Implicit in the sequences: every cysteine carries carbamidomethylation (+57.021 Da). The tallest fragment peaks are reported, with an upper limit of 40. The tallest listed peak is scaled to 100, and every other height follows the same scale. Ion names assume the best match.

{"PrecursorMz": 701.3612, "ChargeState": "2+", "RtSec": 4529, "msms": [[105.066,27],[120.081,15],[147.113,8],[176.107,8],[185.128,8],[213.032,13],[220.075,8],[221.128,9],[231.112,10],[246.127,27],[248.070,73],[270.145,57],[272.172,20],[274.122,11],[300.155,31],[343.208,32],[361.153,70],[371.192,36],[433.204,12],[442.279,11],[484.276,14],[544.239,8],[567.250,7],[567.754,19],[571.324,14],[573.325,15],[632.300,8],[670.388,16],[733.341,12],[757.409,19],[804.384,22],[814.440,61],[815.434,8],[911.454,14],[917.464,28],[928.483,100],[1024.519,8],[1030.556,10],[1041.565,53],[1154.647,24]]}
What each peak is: y2 at 272.17 | y3 at 343.21 | y4 at 442.28 | y5 at 571.32 | y6 at 670.39 | y8 at 814.44 | y9 at 928.48 | y10 at 1041.57 | y11 at 1154.65 | b2 at 248.07 | b3 at 361.15 | y9-NH3 at 911.45 | a2 at 220.08 | CL-CO internal at 246.13 | CL internal at 274.12 | EVA internal at 300.16
Ranked matches:
* SCLLNGSVEVAPR (prob. 99%)
Molecular formula: C58H100N18O20S
Calculated mass: 1400.7082 Da
Precursor mass error: -0.3 ppm
Explained intensity: 60%
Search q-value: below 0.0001
Protein match: ATP phosphoribosyltransferase (hisG, Q8X8T4)
Residues: 148-160
Species: Escherichia coli
Precursor neutral mass: 1400.708 Da

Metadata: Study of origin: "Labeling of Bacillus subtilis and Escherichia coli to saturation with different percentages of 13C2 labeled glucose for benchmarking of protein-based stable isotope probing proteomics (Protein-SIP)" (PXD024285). Organisms in this study: Escherichia coli and Bacillus subtilis subsp. subtilis 6051-HGW. The sample: strain: K12; material: cells; medium: M9 minimal medium with glucose; treatment: glucose-2-13C labeling; dose: 0% 13C2 glucose (natural abundance). Proteins were proteolysed with trypsin. Fragmentation was carried out by HCD, with Q Exactive Plus as the instrument.